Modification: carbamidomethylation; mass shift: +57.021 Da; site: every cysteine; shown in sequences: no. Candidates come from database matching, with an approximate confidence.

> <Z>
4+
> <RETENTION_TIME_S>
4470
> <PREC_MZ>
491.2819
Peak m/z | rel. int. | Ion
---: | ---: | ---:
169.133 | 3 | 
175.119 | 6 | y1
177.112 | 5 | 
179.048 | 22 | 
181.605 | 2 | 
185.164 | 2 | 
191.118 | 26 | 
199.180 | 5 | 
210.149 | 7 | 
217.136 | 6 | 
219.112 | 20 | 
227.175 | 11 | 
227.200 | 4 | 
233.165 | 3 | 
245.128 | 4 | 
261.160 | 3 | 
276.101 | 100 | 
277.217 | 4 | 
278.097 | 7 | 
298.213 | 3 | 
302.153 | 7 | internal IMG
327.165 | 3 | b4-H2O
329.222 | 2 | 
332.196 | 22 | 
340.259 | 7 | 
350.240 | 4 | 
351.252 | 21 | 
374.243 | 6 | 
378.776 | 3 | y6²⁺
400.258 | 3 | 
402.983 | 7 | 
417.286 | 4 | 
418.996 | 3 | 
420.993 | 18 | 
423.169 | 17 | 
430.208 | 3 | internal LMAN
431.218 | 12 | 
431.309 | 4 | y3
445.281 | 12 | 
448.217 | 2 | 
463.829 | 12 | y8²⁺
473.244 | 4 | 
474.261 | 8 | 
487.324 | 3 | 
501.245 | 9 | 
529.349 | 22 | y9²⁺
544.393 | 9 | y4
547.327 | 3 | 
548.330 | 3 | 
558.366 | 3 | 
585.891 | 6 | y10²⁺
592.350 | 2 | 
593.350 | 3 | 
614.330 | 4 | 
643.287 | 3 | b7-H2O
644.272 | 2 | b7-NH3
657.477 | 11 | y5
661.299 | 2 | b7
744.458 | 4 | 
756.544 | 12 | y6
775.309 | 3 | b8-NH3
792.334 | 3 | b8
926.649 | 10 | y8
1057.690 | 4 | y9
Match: SGSLMANMIMGIVLLKKR
Conf.: firm, 99%
PTMs: none
Calculated mass: 1961.0988 Da
Mass error: -0.2 ppm
Explained intensity: 23%
Backbone bonds with an ion: 9 of 17
Protein's organism: Drosophila melanogaster
Measured neutral mass: 1961.098 Da
Order taken from the database: S1-N7, G11-I12

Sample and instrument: The sample material stems from Drosophila melanogaster. Conditions of this sample: material: ovary; genotype: transgenic Zucchini-TurboID; treatment: bait: Zucchini-TurboID; extract: streptavidin-enriched biotinylated peptides. enzyme=trypsin. Tandem mass spectra were obtained on Orbitrap Eclipse by means of HCD fragmentation.